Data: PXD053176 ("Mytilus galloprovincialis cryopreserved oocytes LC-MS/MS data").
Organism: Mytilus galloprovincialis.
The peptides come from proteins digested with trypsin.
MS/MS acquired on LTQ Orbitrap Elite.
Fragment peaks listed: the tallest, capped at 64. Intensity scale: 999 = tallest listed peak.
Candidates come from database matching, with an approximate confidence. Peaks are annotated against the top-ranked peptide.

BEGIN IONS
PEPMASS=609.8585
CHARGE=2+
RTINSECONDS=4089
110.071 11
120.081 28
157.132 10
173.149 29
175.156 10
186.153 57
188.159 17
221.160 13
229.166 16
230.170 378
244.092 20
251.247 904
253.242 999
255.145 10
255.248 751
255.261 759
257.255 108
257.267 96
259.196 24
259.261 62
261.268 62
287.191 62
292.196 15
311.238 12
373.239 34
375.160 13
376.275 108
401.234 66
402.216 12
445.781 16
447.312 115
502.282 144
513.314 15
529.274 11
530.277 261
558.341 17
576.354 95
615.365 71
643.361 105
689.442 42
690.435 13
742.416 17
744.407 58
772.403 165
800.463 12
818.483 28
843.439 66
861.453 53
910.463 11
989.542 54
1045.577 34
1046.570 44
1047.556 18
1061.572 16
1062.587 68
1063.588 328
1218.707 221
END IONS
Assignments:
- y1, 376.275
- y2, 447.312
- y3, 576.354
- y4, 689.442
- y5, 818.483
- b1, 287.191
- b2, 401.234
- b3, 530.277
- b4, 643.361
- b5, 772.403
- b6, 843.439
- y3-18, 558.341
- a1, 259.196
- a2, 373.239
- a3, 502.282
- a4, 615.365
- a5, 744.407
- prec, 1218.707
- tag ion, 230.170
Best hit: [+229.1629]-GNEIEAK[+229.1629] [confident]
Mods: a TMT 6/10/11-plex tag on the N-terminus and a TMT 6/10/11-plex tag on K7
Elemental formula: C47[13C]8H93N11[15N]2O17
Cleavages seen: 6 of 6
Protein match: PH domain-containing protein (MGAL_10B088385, A0A8B6F9Z6)
Taxon: Mytilus galloprovincialis
Residues the ladder does not order: none